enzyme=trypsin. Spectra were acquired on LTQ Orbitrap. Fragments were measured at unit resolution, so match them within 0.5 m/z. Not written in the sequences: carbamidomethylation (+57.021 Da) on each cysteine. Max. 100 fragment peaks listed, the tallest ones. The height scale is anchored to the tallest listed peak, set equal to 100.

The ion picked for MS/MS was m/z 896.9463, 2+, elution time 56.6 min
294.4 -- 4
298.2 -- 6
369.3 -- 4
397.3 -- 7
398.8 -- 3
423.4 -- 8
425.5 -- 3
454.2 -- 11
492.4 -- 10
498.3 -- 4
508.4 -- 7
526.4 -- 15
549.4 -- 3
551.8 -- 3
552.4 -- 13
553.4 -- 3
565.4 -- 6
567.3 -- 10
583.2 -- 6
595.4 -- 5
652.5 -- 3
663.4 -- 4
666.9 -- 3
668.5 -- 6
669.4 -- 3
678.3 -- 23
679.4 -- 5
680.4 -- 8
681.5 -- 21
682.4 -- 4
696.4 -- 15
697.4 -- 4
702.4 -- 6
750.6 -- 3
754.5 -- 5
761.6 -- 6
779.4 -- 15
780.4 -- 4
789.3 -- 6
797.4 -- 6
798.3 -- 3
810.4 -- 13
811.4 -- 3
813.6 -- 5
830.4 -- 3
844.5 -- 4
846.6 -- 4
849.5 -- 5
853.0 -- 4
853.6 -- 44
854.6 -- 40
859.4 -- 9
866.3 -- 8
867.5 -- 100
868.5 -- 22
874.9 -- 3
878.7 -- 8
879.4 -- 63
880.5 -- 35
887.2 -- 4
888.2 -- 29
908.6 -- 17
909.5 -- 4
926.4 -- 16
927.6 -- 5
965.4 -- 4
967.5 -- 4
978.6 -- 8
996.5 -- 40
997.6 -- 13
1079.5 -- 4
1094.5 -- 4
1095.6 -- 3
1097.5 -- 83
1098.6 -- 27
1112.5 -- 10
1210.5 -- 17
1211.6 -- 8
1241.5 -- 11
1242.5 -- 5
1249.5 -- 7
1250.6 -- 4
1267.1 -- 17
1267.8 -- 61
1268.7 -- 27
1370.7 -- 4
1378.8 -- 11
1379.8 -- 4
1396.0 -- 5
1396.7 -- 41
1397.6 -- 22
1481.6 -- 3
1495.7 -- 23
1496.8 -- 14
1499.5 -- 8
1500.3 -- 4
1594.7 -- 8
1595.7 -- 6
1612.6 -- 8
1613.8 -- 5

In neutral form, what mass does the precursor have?
1791.878 Da, calculated as (m/z − 1.00728) × 2.

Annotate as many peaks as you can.
294.4 (y2), 298.2 (b3), 369.3 (a4), 397.3 (b4), 423.4 (y3), 498.3 (a5), 508.4 (b5-H2O), 526.4 (b5), 549.4 (y9^2), 552.4 (y4), 553.4 (y4 iso1), 565.4 (b6-H2O), 583.2 (b6), 663.4 (y5-H2O), 668.5 (a7), 678.3 (b7-H2O), 679.4 (b7-H2O iso1), 681.5 (y5), 682.4 (y5 iso1), 696.4 (b7), 697.4 (b7 iso1), 779.4 (b8-H2O), 780.4 (b8-H2O iso1), 797.4 (b8), 798.3 (b8 iso1), 810.4 (y6), 811.4 (y6 iso1), 846.6 (y15^2), 849.5 (y7-H2O), 867.5 (y7), 868.5 (y7 iso1), 888.2 (prec-H2O^2), 908.6 (b9-H2O), 909.5 (b9-H2O iso1), 926.4 (b9), 927.6 (b9 iso1), 965.4 (b10-H2O), 978.6 (y8-H2O), 996.5 (y8), 997.6 (y8 iso1), 1079.5 (y9-H2O), 1094.5 (b11-H2O), 1095.6 (b11-H2O iso1), 1097.5 (y9), 1098.6 (y9 iso1), 1112.5 (b11), 1210.5 (y10), 1211.6 (y10 iso1), 1241.5 (b12), 1242.5 (b12 iso1), 1249.5 (y11-H2O), 1267.8 (y11), 1268.7 (y11 iso1), 1370.7 (b13), 1378.8 (y12-H2O), 1396.7 (y12), 1397.6 (y12 iso1), 1481.6 (b14-H2O), 1495.7 (y13), 1496.8 (y13 iso1), 1612.6 (b15), 1613.8 (b15 iso1)

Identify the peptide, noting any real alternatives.
TPVVEGLTEGEEEELR[+6.0201]
Confidence in the match: almost certain, 99%

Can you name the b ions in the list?
b3, b4, b5, b6, b7, b8, b9, b11, b12, b13 and b15.